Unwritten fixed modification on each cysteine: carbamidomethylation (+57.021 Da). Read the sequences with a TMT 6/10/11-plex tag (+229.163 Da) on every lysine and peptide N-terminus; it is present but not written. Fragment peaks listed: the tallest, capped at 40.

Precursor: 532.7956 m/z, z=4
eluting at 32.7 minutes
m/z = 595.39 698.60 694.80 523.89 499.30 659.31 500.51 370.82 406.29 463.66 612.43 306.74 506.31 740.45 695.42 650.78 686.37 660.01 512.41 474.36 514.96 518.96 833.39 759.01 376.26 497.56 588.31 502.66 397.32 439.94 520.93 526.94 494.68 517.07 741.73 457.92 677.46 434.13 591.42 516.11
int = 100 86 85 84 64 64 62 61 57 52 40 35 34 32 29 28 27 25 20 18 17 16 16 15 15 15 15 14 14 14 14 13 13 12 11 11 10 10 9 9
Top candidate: AVVLQAQNQM(ox)SEAHK
Estimated confidence: firm
Modified residues: oxidation on M10; Chemical formula: C85[13C]8H156N24[15N]2O28S; Calculated mass: 2127.1512 Da; Matched intensity: 42%; Backbone bonds with an ion: 7 of 14; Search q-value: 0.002; Observed mass: 2127.153 Da
What each peak is:
- 376.26: y1
- 463.66: y10^3+
- 474.36: y6^2+
- 499.30: b3
- 506.31: y11^3+
- 591.42: b9^2+
- 595.39: y8^2+
- 612.43: b4
- 659.31: y9^2+
- 694.80: y10^2+
- 740.45: b5
- 759.01: y11^2+

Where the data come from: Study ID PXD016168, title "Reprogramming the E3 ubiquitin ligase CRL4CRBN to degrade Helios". Material from Homo sapiens was analysed. Experimental condition: run type: fraction series; strain: Jurkat; material: cells; health: T-cell acute lymphoblastic leukemia cell line; time: 4 hours; tmt channels: vehicle (DMSO) x3, ALV1 1 µM, ALV2 1 µM; fraction: 2. enzyme=trypsin. The fragmentation method was CID, and the measurements were made on Orbitrap Fusion Lumos. Fragment tolerance: 0.5 m/z.